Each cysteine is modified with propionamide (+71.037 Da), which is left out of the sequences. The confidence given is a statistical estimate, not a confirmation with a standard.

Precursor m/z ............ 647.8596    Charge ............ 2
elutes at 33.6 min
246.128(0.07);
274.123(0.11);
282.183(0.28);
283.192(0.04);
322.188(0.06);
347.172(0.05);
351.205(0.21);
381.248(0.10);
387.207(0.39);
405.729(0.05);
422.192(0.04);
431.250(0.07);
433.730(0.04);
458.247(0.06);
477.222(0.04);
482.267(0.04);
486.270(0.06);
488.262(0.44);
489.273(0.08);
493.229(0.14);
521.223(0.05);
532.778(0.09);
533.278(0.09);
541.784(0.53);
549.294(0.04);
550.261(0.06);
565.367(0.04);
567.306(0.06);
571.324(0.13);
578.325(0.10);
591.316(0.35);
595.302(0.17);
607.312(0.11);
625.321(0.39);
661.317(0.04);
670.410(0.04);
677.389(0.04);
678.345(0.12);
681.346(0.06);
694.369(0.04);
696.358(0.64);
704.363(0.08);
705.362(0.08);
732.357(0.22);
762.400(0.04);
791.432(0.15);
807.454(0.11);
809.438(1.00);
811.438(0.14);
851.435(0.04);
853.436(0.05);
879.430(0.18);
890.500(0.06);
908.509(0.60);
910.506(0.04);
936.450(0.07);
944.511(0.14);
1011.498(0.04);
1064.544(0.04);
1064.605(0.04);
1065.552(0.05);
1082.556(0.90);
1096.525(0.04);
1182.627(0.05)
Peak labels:
351.205 → y3 +FGK
488.262 → y4 +H
625.321 → y5 +H
696.358 → y6 +A
809.438 → y7 +L
908.509 → y8 +V
1082.556 → y9 +C
541.784 → y9++
591.316 → y10++ +V
387.207 → b3 +LVC
486.270 → b4 +V
807.454 → b7 +LAH
944.511 → b8 +H
246.128 → int. VC-CO
274.123 → int. VC
322.188 → int. LAH
422.192 → int. HHF
493.229 → int. AHHF
Peptide call: LVCVLAHHFGK
Reliability: secure, 99%
Runners-up: none
Molecular formula: C60H95N17O13S
Calculated mass: 1293.7016 Da
Precursor mass error: +2.4 ppm
Share of listed intensity explained: 63%
Bonds covered: 8 of 10
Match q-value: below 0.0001
Protein match: Hemoglobin subunit beta (HBB, P68871)
Position in protein: 111-121
Neutral mass: 1293.705 Da
Stretches of unproven order: F9-K11

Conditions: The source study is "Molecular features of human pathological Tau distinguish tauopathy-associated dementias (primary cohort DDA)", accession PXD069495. The sample originates from Homo sapiens. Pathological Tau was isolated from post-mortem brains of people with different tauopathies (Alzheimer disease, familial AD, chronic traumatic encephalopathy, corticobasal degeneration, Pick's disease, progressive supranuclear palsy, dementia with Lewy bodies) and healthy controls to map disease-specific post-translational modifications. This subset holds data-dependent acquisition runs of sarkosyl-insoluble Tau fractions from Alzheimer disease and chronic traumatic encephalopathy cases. Conditions of this sample: material: cerebral cortex; clinical group: chronic traumatic encephalopathy; extract: sarkosyl-insoluble fraction. Peptides were generated by digestion with trypsin. Note that the instrument was timsTOF Pro.